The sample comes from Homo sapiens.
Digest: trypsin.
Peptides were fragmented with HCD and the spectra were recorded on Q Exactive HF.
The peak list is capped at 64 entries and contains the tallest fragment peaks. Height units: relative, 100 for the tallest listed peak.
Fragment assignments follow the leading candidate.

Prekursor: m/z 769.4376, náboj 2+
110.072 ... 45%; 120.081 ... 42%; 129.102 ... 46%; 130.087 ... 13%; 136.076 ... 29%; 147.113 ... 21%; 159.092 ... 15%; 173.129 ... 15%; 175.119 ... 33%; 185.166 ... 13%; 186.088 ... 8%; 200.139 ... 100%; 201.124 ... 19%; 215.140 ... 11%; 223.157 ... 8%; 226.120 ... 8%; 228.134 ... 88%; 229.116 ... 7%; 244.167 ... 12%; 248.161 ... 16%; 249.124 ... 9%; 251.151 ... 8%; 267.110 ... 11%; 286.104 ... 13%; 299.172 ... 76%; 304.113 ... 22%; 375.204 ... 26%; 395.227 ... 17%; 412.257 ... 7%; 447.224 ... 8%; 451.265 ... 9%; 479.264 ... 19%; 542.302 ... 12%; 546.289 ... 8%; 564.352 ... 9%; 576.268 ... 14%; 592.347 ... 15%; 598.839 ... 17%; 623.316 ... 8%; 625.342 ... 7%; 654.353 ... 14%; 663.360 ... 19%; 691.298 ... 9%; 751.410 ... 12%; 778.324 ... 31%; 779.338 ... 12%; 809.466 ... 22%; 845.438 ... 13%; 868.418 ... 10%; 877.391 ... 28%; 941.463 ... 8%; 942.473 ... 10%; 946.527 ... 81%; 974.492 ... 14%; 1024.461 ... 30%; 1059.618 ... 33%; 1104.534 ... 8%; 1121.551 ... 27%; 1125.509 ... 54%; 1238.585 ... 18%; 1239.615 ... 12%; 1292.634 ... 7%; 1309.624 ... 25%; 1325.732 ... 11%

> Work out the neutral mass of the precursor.
1536.861 Da, i.e. (m/z − 1.00728) × 2.

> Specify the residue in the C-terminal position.
Arginine, symbol R.

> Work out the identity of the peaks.
175.119 y1 +R, 809.466 y6, 946.527 y7 +H, 1059.618 y8 +L, 598.839 y9^2 +H, 663.360 y10^2 +E, 479.264 b4, 592.347 b5 +L, 654.353 y10-H2O^2, 185.166 a2, 451.265 a4, 564.352 a5, 375.204 internal-NFI, 110.072 imm. H, 120.081 imm. F

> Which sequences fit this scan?
1. LVEHLHNFILFR | almost certain, 99%

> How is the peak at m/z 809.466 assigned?
m/z 809.466: y6, the last 6 residues (NFILFR), charge 1+.